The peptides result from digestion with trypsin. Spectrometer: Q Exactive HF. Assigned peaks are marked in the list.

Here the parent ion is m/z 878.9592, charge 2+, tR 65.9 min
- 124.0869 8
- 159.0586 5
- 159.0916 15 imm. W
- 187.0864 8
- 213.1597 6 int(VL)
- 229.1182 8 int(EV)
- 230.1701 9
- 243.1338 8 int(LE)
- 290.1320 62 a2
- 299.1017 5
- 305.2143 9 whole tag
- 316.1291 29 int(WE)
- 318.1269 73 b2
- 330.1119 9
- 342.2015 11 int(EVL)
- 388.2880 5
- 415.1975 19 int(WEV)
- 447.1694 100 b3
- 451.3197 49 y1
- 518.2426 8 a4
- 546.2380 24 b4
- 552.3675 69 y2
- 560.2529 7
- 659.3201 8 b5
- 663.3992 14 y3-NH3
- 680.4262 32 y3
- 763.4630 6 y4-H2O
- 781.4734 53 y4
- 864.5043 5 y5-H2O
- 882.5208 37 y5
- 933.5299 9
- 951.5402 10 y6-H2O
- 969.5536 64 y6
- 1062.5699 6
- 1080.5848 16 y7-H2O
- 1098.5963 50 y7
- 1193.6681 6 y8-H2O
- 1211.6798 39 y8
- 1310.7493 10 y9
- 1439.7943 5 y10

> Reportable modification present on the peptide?
Yes, the peptide bears a TMTpro tag on K12.

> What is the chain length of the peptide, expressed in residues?
A total of 12 residues.

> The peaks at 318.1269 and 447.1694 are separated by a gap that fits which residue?
The residue matching the gap of 129.0425 is glutamate (E), residue mass 129.0426.

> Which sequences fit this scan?
MWEVLESTTQTK[+304.2071] (confidence 99%)

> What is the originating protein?
Spectrin beta chain (Sptbn1, A6JQC5), residues 1361 to 1372.

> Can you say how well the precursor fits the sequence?
Computed m/z 878.9592, giving 0.0 ppm error.